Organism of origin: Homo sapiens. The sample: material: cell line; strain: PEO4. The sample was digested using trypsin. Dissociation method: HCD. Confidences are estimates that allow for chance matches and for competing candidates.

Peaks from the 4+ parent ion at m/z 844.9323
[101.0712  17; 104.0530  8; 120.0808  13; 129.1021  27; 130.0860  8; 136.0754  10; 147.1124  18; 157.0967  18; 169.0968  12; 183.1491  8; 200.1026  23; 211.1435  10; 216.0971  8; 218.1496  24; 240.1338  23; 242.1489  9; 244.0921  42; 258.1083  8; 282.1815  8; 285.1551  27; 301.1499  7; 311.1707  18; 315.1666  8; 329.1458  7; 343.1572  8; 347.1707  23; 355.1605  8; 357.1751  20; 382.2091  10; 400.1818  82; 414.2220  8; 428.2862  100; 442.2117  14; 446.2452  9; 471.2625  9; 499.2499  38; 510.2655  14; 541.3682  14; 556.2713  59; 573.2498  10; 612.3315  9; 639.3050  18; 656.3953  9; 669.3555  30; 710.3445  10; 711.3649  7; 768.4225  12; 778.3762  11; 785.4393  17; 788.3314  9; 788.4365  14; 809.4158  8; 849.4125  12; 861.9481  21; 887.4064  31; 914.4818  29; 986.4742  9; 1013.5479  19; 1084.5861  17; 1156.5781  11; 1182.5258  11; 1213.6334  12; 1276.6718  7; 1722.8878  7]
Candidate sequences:
1) (carb)-IQDVGLVPMGGVMSGAVPAAAAQEAVEEDIPIAK: confident, 99%
Formula: C146H242N38O49S2
Monoisotopic mass: 3375.7054 Da
Precursor error: -1.6 ppm
Backbone bonds with an ion: 18 of 33
Residues the ladder does not order: P8-V17, P18-Q23, P31-I32
Labelled peaks:
m/z 101.0712: imm. Q
m/z 104.0530: imm. M
m/z 129.1021: a1+
m/z 130.0860: y1-NH3+
m/z 147.1124: y1+
m/z 157.0967: b1+
m/z 169.0968: PA internal
m/z 183.1491: IP-CO internal
m/z 200.1026: AQ internal
m/z 211.1435: IP internal
m/z 216.0971: SGA internal
m/z 218.1496: y2+
m/z 240.1338: PAA internal
m/z 244.0921: QD internal
m/z 258.1083: QE internal
m/z 282.1815: PIA internal
m/z 285.1551: b2+
m/z 311.1707: PAAA internal
m/z 315.1666: SGAV internal
m/z 329.1458: AQE internal
m/z 382.2091: PAAAA internal
m/z 400.1818: b3+
m/z 428.2862: y4+
m/z 442.2117: PMGGV internal
m/z 499.2499: b4+
m/z 510.2655: PAAAAQ internal
m/z 541.3682: y5+
m/z 556.2713: b5+
m/z 573.2498: PMGGVM internal
m/z 656.3953: y6+
m/z 669.3555: b6+
m/z 768.4225: b7+
m/z 785.4393: y7+
m/z 861.9481: y17++
m/z 914.4818: y8+
m/z 1013.5479: y9+
m/z 1084.5861: y10+
m/z 1213.6334: y11+
m/z 1722.8878: y17+